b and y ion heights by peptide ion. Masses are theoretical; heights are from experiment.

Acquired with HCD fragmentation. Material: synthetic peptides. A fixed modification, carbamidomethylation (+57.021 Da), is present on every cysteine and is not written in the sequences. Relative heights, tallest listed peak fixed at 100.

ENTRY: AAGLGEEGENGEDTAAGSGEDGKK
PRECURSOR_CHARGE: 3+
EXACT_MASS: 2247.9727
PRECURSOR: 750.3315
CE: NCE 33
Mass | abundance | Ion
--- | --- | ---
143.081 | 9 | b2
147.113 | 21 | y1
200.103 | 75 | b3
313.187 | 9 | b4
332.229 | 38 | y3
360.680 | 8 | y7++
370.208 | 13 | b5
424.709 | 9 | y9++
447.256 | 22 | y4
499.251 | 8 | b6
633.320 | 30 | y6
661.297 | 18 | y14++
718.318 | 13 | y15++
720.352 | 37 | y7
777.374 | 88 | y8
848.411 | 100 | y9
919.448 | 47 | y10
1020.496 | 27 | y11
1135.523 | 24 | y12
1264.565 | 11 | y13
1321.587 | 22 | y14

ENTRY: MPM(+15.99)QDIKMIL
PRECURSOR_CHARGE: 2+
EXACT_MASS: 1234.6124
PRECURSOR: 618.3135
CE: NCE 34
Mass | abundance | Ion
--- | --- | ---
132.102 | 67 | y1
229.101 | 26 | b2
245.186 | 95 | y2
376.226 | 18 | y3
430.704 | 99 | b7++
496.224 | 62 | b8++
504.321 | 37 | y4
552.793 | 79 | y9++
619.221 | 83 | b5
732.305 | 100 | b6
860.400 | 88 | b7
1007.526 | 95 | y8
1104.579 | 72 | y9

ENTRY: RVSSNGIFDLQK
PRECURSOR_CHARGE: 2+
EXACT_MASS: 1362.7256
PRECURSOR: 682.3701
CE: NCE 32
Mass | abundance | Ion
--- | --- | ---
147.113 | 25 | y1
256.177 | 2 | b2
275.171 | 16 | y2
301.156 | 2 | b6++
343.209 | 2 | b3
357.698 | 6 | b7++
388.255 | 21 | y3
430.241 | 2 | b4
431.233 | 3 | b8++
488.746 | 5 | b9++
503.282 | 7 | y4
544.284 | 5 | b5
545.288 | 2 | b10++
601.305 | 20 | b6
609.317 | 1 | b11++
650.351 | 8 | y5
714.389 | 38 | b7
763.435 | 1 | y6
820.456 | 1 | y7
861.458 | 13 | b8
934.499 | 1 | y8
976.485 | 100 | b9
1021.531 | 1 | y9
1089.569 | 28 | b10
1108.563 | 1 | y10
1207.632 | 1 | y11
1217.627 | 17 | b11

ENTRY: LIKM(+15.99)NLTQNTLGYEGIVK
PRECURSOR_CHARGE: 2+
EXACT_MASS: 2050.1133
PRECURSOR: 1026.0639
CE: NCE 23
Mass | abundance | Ion
--- | --- | ---
147.113 | 7 | y1
227.175 | 4 | b2
246.181 | 21 | y2
355.270 | 11 | b3
416.287 | 27 | y4
502.306 | 10 | b4
545.329 | 13 | y5
616.349 | 6 | b5
708.393 | 6 | y6
729.433 | 28 | b6
765.414 | 33 | y7
830.480 | 11 | b7
846.935 | 10 | b15++
848.932 | 5 | y15++
878.498 | 13 | y8
903.477 | 15 | b16++
912.980 | 100 | y16++
953.011 | 19 | b17++
958.539 | 11 | b8
969.522 | 6 | y17++
979.546 | 15 | y9
1072.582 | 12 | b9
1093.589 | 26 | y10
1173.630 | 5 | b10
1221.647 | 18 | y11
1286.714 | 18 | b11
1322.695 | 43 | y12
1435.779 | 12 | y13
1549.822 | 16 | y14
1635.841 | 12 | b14
1696.857 | 27 | y15
1805.947 | 6 | b16

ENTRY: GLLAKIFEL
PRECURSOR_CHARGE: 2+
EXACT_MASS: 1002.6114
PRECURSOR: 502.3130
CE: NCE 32
Mass | abundance | Ion
--- | --- | ---
132.102 | 85 | y1
171.113 | 82 | b2
284.197 | 42 | b3
355.234 | 17 | b4
408.213 | 10 | y3
417.260 | 14 | y7++
483.329 | 9 | b5
521.297 | 8 | y4
596.413 | 33 | b6
649.392 | 51 | y5
720.429 | 100 | y6
743.481 | 23 | b7
833.513 | 61 | y7
872.524 | 22 | b8

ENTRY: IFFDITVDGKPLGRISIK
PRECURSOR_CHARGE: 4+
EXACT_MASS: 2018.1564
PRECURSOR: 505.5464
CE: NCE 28
Mass | abundance | Ion
--- | --- | ---
147.113 | 20 | y1
260.197 | 18 | y2
261.160 | 41 | b2
442.290 | 9 | y8++
499.643 | 18 | y14+++
534.848 | 18 | y10++
537.986 | 9 | y15+++
587.009 | 88 | y16+++
587.330 | 100 | b16+++
592.362 | 25 | y11++
636.031 | 39 | y17+++
641.896 | 28 | y12++
692.420 | 56 | y13++
748.962 | 37 | y14++
806.475 | 56 | y15++
880.009 | 10 | y16++
883.572 | 8 | y8

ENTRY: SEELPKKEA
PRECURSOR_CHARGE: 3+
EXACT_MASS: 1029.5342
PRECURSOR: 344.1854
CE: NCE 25
Mass | abundance | Ion
--- | --- | ---
217.082 | 28 | b2
286.674 | 55 | y5++
343.216 | 22 | y6++
347.193 | 24 | y3
407.737 | 52 | y7++
472.258 | 65 | y8++
572.340 | 100 | y5
685.424 | 18 | y6